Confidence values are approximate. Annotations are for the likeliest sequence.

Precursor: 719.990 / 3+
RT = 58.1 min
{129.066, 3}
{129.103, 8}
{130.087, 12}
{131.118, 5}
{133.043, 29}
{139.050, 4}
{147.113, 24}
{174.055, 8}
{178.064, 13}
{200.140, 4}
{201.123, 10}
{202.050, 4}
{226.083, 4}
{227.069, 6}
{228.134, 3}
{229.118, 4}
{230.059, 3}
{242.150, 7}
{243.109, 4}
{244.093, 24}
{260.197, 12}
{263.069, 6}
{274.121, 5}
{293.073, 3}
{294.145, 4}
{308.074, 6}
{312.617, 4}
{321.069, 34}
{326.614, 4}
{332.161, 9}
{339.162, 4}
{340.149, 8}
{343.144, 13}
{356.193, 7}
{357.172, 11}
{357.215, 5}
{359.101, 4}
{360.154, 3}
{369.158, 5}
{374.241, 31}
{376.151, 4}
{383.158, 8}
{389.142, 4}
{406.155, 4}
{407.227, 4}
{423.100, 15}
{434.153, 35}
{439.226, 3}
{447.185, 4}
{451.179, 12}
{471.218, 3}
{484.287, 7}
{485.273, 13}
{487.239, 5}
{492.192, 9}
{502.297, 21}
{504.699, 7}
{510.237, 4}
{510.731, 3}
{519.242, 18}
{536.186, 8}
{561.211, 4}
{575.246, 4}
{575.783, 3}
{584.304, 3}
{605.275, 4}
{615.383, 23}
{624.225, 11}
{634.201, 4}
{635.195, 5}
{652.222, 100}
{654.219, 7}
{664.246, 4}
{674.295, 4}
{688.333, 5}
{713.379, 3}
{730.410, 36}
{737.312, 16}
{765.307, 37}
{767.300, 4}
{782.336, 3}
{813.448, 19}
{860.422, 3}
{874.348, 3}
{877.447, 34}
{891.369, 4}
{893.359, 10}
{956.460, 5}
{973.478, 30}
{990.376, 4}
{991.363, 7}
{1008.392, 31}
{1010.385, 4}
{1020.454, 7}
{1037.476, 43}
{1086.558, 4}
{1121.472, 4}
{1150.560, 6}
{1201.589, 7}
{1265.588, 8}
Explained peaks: b4 (652.222) | y8 (1037.476) | b5 (765.307) | y6 (730.410) | b3 (434.153) | y7 (877.447) | b2 (321.069) | y3 (374.241) | b7 (1008.392) | y8-CH4SO (973.478) | a1 (133.043) | y1 (147.113) | internal QD (244.093) | y5 (615.383) | y4 (502.297) | y7-CH4SO (813.448) | y8++ (519.242) | a5 (737.312) | internal C[Carbamidomethyl]M[Oxidation]D (423.100) | y4-NH3 (485.273) | y2 (260.197) | y1-NH3 (130.087) | a4 (624.225) | internal DL-CO (201.123) | b6 (893.359) | internal C[Carbamidomethyl]LW[Dioxidation] (492.192) | internal LW[Dioxidation] (332.161) | y10 (1265.588) | internal DLC[Carbamidomethyl]M[Oxidation] (536.186) | y1-H2O (129.103) | y10-CH4SO (1201.589) | internal IQ (242.150) | internal LQN (356.193) | y8-NH3 (1020.454) | b7-NH3 (991.363) | y4-H2O (484.287) | y9 (1150.560) | internal C[Carbamidomethyl]M[Oxidation] (308.074) | internal M[Oxidation]D (263.069) | y3-NH3 (357.215) | internal C[Carbamidomethyl]L (274.121) | y8-CH4SO++ (487.239) | b8 (1121.472) | internal M[Oxidation]DL (376.151) | y9-CH4SO (1086.558) | internal DL (229.118) | internal NL-CO (200.140) | internal QN (243.109) | b7-H2O (990.376) | internal W[Dioxidation]IQD (575.246) | y8-H2O++ (510.237) | y7-CH4SO++ (407.227) | a3 (406.155) | internal C[Carbamidomethyl]LW[Dioxidation]I (605.275) | a2 (293.073) | y9++ (575.783) | y8-NH3++ (510.731) | y7-NH3 (860.422) | internal DLQN (471.218) | y7++ (439.226) | internal NL (228.134) | y6-NH3 (713.379)
Interpretation: C[Carbamidomethyl]C[Carbamidomethyl]LW[Dioxidation]IQDLC[Carbamidomethyl]M[Oxidation]DLQNLK [0.90]
Calculated mass: 2156.9363 Da
Matched intensity: 81%
Bond coverage: 14 of 15
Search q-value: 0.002
Protein match: Adenylosuccinate lyase (ADSL, P30566)

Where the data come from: The sample is from Homo sapiens. The enzyme used for digestion was trypsin. How were the spectra acquired? On Q Exactive, using HCD.